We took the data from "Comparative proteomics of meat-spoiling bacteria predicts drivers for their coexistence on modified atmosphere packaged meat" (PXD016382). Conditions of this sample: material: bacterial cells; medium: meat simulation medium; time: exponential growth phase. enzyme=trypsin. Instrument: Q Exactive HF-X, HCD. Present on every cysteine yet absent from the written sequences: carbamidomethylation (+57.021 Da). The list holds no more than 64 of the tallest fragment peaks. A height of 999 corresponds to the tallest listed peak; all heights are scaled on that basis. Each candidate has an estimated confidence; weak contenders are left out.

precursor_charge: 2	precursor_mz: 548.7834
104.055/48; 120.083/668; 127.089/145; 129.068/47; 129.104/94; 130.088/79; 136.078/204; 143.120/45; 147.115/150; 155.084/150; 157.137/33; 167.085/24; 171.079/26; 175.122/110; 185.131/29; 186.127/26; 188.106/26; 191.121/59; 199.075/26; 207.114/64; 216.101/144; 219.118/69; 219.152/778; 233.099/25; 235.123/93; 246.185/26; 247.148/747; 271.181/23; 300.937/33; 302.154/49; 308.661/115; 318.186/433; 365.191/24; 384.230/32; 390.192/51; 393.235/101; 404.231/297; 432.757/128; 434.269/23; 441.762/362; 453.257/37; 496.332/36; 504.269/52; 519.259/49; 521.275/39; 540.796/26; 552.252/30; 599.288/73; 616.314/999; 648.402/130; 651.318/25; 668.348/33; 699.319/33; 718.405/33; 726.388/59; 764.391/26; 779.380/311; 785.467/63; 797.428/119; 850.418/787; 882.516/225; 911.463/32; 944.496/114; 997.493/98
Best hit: VFAYPDTQR [99%]
Modifications: none
Chemical formula: C50H73N13O15
Intensity explained: 65%
Cleavages seen: 7 of 8
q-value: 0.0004
Measured neutral mass: 1095.552 Da
Peak identities:
120.083 → Imm-F
136.078 → Imm-Y
175.122 → y1
191.121 → int(FA-28)
219.118 → int(FA)
219.152 → a2
247.148 → b2
308.661 → y5^2
318.186 → b3
390.192 → y6^2
404.231 → y3
519.259 → y4
599.288 → y5-17
616.314 → y5
779.380 → y6
850.418 → y7
997.493 → y8